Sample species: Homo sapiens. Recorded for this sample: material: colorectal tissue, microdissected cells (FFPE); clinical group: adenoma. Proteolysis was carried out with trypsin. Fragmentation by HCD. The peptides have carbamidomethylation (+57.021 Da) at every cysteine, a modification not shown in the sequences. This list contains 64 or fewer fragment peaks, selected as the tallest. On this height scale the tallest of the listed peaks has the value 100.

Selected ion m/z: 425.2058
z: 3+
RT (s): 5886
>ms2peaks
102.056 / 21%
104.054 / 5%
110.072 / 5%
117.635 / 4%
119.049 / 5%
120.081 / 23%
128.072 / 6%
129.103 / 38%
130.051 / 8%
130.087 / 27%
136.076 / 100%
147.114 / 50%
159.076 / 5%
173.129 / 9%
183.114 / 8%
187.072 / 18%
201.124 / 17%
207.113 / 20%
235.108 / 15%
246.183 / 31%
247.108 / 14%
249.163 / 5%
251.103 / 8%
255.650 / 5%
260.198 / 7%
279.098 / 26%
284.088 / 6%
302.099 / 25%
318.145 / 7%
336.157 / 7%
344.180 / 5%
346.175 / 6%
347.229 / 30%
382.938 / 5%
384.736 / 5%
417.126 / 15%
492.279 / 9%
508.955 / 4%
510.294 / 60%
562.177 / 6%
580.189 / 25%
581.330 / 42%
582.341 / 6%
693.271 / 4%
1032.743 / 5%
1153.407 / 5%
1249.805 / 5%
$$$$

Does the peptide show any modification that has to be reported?
No reportable modification.

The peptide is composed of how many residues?
Length: 11 residues.

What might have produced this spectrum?
#1 YDGEDLAYTVK	firm

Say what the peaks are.
147.114 -> y1; 246.183 -> y2; 347.229 -> y3; 510.294 -> y4; 255.650 -> y4++; 581.330 -> y5; 279.098 -> b2; 580.189 -> b5; 693.271 -> b6; 129.103 -> y1-H2O; 130.087 -> y1-NH3; 492.279 -> y4-H2O; 562.177 -> b5-H2O; 251.103 -> a2; 159.076 -> int GE-CO; 173.129 -> int TV-CO; 183.114 -> int TV-H2O; 187.072 -> int GE; 201.124 -> int TV; 207.113 -> int AY-CO; 235.108 -> int AY; 284.088 -> int DGE-H2O; 302.099 -> int DGE; 318.145 -> int AYT-H2O; 336.157 -> int AYT; 417.126 -> int DGED; 102.056 -> imm E; 136.076 -> imm Y

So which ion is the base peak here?
m/z 136.076 corresponds to imm Y, i.e. the immonium ion of tyrosine.

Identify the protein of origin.
Fibronectin type-III domain-containing protein 3A (FNDC3A, Q9Y2H6), residues 518 to 528.